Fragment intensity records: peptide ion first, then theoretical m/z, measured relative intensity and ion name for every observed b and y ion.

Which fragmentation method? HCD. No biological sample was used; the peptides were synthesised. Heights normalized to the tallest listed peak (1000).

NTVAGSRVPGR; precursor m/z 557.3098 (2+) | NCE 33
[175.119, 1000] "y1",
[216.098, 949] "b2",
[292.685, 72] "y5++",
[315.166, 418] "b3",
[329.193, 701] "y3",
[364.712, 130] "y7++",
[386.203, 165] "b4",
[400.230, 144] "y8++",
[428.262, 365] "y4",
[449.764, 271] "y9++",
[686.358, 303] "b7",
[728.416, 182] "y7",
[785.426, 338] "b8",
[799.453, 253] "y8",
[898.522, 109] "y9",
[939.501, 474] "b10"

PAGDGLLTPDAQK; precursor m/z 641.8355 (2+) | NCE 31
[147.113, 260] "y1",
[169.097, 503] "b2",
[226.119, 283] "b3",
[275.171, 94] "y2",
[341.146, 574] "b4",
[346.208, 250] "y3",
[398.167, 99] "b5",
[461.235, 36] "y4",
[511.251, 260] "b6",
[557.791, 21] "y11++",
[558.288, 1000] "y5",
[593.309, 23] "y12++",
[624.335, 193] "b7",
[659.336, 539] "y6",
[725.383, 146] "b8",
[772.420, 512] "y7",
[885.504, 100] "y8",
[937.463, 71] "b10",
[942.525, 313] "y9",
[1057.552, 105] "y10",
[1114.574, 458] "y11",
[1136.558, 29] "b12",
[1185.611, 268] "y12"

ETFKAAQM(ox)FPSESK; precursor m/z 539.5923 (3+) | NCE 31
[147.113, 42] "y1",
[231.098, 22] "b2",
[234.145, 173] "y2",
[274.140, 179] "y5++",
[347.674, 24] "y6++",
[363.187, 33] "y3",
[450.219, 127] "y4",
[462.218, 29] "b8++",
[485.221, 7] "y8++",
[506.261, 22] "b4",
[547.272, 1000] "y5",
[577.298, 10] "b5",
[620.306, 48] "y11++",
[693.840, 86] "y12++",
[694.341, 377] "y6",
[744.364, 36] "y13++",
[776.394, 42] "b7",
[841.376, 116] "y7",
[923.429, 21] "b8",
[1040.472, 7] "y9",
[1111.509, 28] "y10"

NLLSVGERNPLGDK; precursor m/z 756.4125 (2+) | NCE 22
[147.113, 692] "y1",
[228.134, 754] "b2",
[262.140, 301] "y2",
[319.161, 876] "y3",
[341.218, 766] "b3",
[428.250, 318] "b4",
[529.298, 657] "y5",
[542.791, 100] "y10++",
[586.307, 425] "y11++",
[597.336, 95] "b11++",
[642.849, 1000] "y12++",
[643.341, 673] "y6",
[683.360, 331] "b13++",
[699.391, 194] "y13++",
[713.383, 190] "b7",
[799.442, 474] "y7",
[869.484, 173] "b8",
[983.527, 566] "b9",
[985.506, 820] "y9",
[1084.575, 280] "y10",
[1171.607, 832] "y11",
[1193.664, 486] "b11",
[1250.685, 257] "b12",
[1284.691, 257] "y12",
[1365.712, 593] "b13"

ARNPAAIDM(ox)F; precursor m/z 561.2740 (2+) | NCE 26
[166.086, 134] "y1",
[228.146, 51] "b2",
[255.643, 7] "b5++",
[291.161, 29] "b6++",
[313.122, 344] "y2",
[342.188, 126] "b3",
[347.703, 60] "b7++",
[405.217, 233] "b8++",
[428.149, 462] "y3",
[439.241, 14] "b4",
[478.735, 171] "b9++",
[510.278, 379] "b5",
[541.233, 108] "y4",
[581.315, 701] "b6",
[612.270, 102] "y5",
[683.307, 6] "y6",
[694.399, 1000] "b7",
[780.360, 54] "y7",
[809.426, 548] "b8",
[894.403, 11] "y8",
[956.462, 183] "b9"

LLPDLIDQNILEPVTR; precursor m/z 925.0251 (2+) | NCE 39
[175.119, 702] "y1",
[227.175, 241] "b2",
[276.167, 146] "y2",
[439.255, 202] "b4",
[472.288, 1000] "y4",
[601.330, 148] "y5",
[714.414, 364] "y6",
[827.499, 165] "y7",
[941.541, 183] "y8",
[1069.600, 321] "y9",
[1184.627, 468] "y10",
[1297.711, 245] "y11",
[1410.795, 88] "y12"

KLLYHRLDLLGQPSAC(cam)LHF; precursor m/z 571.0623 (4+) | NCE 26
[166.086, 98] "y1",
[288.634, 14] "y4++",
[303.145, 54] "y2",
[324.152, 9] "y5++",
[355.270, 6] "b3",
[384.901, 18] "b9+++",
[416.195, 846] "y7++",
[422.596, 22] "b10+++",
[441.603, 55] "b11+++",
[484.289, 208] "b12+++",
[516.640, 13] "b13+++",
[520.306, 44] "b8++",
[545.651, 40] "b14+++",
[576.260, 96] "y4",
[576.848, 227] "b9++",
[633.390, 359] "b10++",
[647.297, 210] "y5",
[661.901, 492] "b11++",
[718.382, 12] "y18+++",
[725.930, 1000] "b12++",
[734.329, 141] "y6",
[831.382, 487] "y7"

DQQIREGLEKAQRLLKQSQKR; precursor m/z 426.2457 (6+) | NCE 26
[175.119, 198] "y1",
[244.093, 531] "b2",
[303.214, 115] "y2",
[323.685, 46] "y5++",
[372.151, 110] "b3",
[428.933, 169] "y10+++",
[444.275, 72] "y7++",
[452.613, 1000] "y11+++",
[495.311, 644] "y12+++",
[500.817, 92] "y8++",
[518.305, 266] "y4",
[538.325, 386] "y13+++"

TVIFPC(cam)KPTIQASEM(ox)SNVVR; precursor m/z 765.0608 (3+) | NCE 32
[175.119, 110] "y1",
[201.123, 1000] "b2",
[274.187, 74] "y2",
[314.207, 513] "b3",
[361.187, 12] "y6++",
[373.256, 32] "y3",
[461.276, 55] "b4",
[469.224, 25] "y8++",
[487.299, 36] "y4",
[568.772, 12] "y10++",
[574.331, 129] "y5",
[721.366, 139] "y6",
[722.387, 55] "b13++",
[724.364, 63] "y13++",
[788.412, 167] "y14++",
[846.454, 12] "b7",
[850.409, 94] "y7",
[860.426, 14] "b15++",
[868.427, 64] "y15++",
[916.953, 628] "y16++",
[937.441, 222] "y8",
[990.487, 240] "y17++",
[1008.478, 246] "y9",
[1044.555, 28] "b9",
[1047.030, 66] "y18++",
[1136.536, 165] "y10",
[1157.639, 21] "b10",
[1249.620, 31] "y11",
[1350.668, 17] "y12",
[1447.721, 419] "y13",
[1575.816, 17] "y14"

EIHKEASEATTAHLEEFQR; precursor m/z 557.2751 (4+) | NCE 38
[175.119, 429] "y1",
[243.134, 134] "b2",
[303.178, 73] "y2",
[380.193, 250] "b3",
[411.207, 64] "y10+++",
[450.246, 223] "y3",
[479.741, 566] "y7++",
[508.288, 33] "b4",
[515.259, 174] "y8++",
[565.783, 232] "y9++",
[579.289, 419] "y4",
[599.291, 44] "b11++",
[616.302, 364] "y16+++",
[616.307, 364] "y10++",
[637.330, 83] "b5",
[651.826, 298] "y11++",
[661.989, 48] "y17+++",
[708.331, 931] "y5",
[716.347, 102] "y12++",
[759.863, 55] "y13++",
[795.381, 59] "y14++",
[821.415, 1000] "y6",
[859.903, 69] "y15++",
[958.474, 369] "y7",
[1029.511, 167] "y8",
[1130.559, 83] "y9",
[1231.607, 48] "y10"

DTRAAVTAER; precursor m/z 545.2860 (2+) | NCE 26
[175.119, 51] "y1",
[217.082, 4] "b2",
[304.162, 1] "y2",
[373.183, 5] "b3",
[375.199, 1] "y3",
[437.249, 10] "y8++",
[444.220, 2] "b4",
[458.230, 1] "b9++",
[476.246, 5] "y4",
[487.773, 1000] "y9++",
[575.315, 3] "y5",
[646.352, 3] "y6",
[717.389, 6] "y7",
[786.410, 3] "b8",
[915.453, 10] "b9"